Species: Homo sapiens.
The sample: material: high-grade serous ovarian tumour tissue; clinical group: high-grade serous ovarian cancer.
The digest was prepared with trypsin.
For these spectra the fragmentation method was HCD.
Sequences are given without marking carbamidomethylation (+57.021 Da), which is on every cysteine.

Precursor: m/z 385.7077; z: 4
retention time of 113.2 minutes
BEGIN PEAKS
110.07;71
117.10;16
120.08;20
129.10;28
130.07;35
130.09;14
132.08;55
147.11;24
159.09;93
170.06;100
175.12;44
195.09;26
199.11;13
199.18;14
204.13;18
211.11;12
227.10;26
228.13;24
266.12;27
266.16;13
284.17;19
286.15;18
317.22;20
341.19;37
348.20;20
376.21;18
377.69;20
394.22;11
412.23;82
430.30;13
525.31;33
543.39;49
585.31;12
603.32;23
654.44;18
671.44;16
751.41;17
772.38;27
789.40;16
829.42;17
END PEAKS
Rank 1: WPIHPSAPELAGHK [90%]
Formula: C72H106N20O18
Monoisotopic mass: 1538.7994 Da
Explained intensity: 47%
Bonds covered: 6 of 13
Order taken from the database: W1-A7, P8-E9
What each peak is: 159.09: immonium W; 412.23: y4; 110.07: immonium H; 341.19: y3; 525.31: y5; 129.10: y1-H2O; 266.12: b2-H2O; 147.11: y1; 603.32: int PIHPSA; 348.20: int PIH; 284.17: y2; 376.21: y7^2; 751.41: y7; 789.40: b7; 130.09: y1-NH3; 266.16: y2-H2O; 394.22: y4-H2O